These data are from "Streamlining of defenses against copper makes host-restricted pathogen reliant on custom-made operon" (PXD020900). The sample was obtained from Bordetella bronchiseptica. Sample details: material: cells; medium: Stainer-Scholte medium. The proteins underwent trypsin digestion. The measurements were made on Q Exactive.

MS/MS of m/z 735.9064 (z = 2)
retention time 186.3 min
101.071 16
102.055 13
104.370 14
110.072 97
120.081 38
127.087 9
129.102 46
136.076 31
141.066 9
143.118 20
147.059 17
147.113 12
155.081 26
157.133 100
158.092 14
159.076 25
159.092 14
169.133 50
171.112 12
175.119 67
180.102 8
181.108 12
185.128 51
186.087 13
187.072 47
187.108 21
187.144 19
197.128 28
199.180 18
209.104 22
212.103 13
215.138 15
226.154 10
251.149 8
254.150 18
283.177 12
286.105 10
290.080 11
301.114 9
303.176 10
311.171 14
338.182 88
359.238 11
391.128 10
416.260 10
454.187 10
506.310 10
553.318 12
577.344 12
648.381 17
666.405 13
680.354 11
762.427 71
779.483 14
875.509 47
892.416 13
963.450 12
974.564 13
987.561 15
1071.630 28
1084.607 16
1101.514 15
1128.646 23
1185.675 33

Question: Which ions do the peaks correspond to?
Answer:
- 175.119: y1 +R
- 359.238: y3 +AL
- 506.310: y4 +F
- 577.344: y5 +A
- 648.381: y6 +A
- 762.427: y7 +N
- 875.509: y8 +I
- 974.564: y9 +V
- 1071.630: y10 +P
- 1128.646: y11 +G
- 1185.675: y12 +G
- 187.072: b2 +GE
- 158.092: y1-NH3
- 159.076: a2
- 212.103: internal GGP
- 254.150: internal GPV
- 311.171: internal VGGP
- 102.055: imm E
- 120.081: imm F

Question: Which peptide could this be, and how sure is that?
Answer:
- GEVGGPVINAAFALR, very strong, 99%
Probably co-isolated: HANMILDDGGDATLLLHLGAR/3 at m/z 735.05, with b2 209.104, y3 303.176, y4 416.260, b4 454.187, y5 553.318, y6 666.405, b6 680.354, y7 779.483